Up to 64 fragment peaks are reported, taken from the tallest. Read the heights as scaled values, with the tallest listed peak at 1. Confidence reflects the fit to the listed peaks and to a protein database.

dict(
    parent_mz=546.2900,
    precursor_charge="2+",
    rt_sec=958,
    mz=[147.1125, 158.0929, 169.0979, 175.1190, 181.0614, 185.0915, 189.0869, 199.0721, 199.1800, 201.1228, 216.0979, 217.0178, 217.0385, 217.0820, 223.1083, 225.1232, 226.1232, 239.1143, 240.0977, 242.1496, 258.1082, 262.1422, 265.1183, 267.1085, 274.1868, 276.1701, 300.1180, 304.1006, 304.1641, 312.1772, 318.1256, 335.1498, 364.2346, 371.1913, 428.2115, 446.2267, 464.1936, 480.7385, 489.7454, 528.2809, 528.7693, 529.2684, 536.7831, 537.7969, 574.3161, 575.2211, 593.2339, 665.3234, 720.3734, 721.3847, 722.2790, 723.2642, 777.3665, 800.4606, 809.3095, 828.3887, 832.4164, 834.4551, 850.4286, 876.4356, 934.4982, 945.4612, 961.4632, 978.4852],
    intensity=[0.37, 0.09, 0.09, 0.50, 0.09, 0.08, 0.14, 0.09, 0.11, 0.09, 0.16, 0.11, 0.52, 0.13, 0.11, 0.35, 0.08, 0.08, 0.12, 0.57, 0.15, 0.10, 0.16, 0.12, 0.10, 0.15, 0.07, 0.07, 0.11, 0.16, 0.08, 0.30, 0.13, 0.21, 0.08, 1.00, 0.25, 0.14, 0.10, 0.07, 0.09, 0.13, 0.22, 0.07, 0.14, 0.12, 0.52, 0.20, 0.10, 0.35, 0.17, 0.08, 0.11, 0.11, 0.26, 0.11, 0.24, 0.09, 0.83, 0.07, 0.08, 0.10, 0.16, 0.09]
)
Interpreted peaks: 147.1125: y1 +K, 262.1422: y2 +D, 446.2267: y4 +PS, 574.3161: y5 +K, 721.3847: y6 +F, 850.4286: y7 +E, 978.4852: y8 +Q, 489.7454: y8^2, 242.1496: b2 +IQ, 371.1913: b3 +E, 945.4612: b8, 428.2115: y4-H2O, 832.4164: y7-H2O, 961.4632: y8-NH3, 480.7385: y8-H2O^2, 225.1232: b2-NH3, 185.0915: int. PS, 240.0977: int. QE-H2O, 258.1082: int. QE, 276.1701: int. FK, 300.1180: int. PSD
Proposed peptide: IQEFKPSDK
How sure: very strong
PTMs: none
Molecular formula: C49H78N12O16
Theoretical neutral mass: 1090.5659 Da
Error: -0.4 ppm
Bonds covered: 7 of 8
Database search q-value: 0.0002
Probably mixed in: IIHEDGYSEEEC[Carbamidomethyl]R [z=3] - 175.1190: y1, 335.1498: y2, 364.2346: b3, 464.1936: y3, 593.2339: y4, 665.3234: b6, 722.2790: y5, 809.3095: y6, 828.3887: b7

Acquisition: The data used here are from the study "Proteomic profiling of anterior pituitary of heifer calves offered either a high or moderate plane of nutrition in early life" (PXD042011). The origin of the sample is Bos taurus. The sample: material: anterior pituitary; time: 21 weeks of age. The proteins underwent trypsin digestion. Peptides were fragmented with HCD and the spectra were recorded on Q Exactive HF.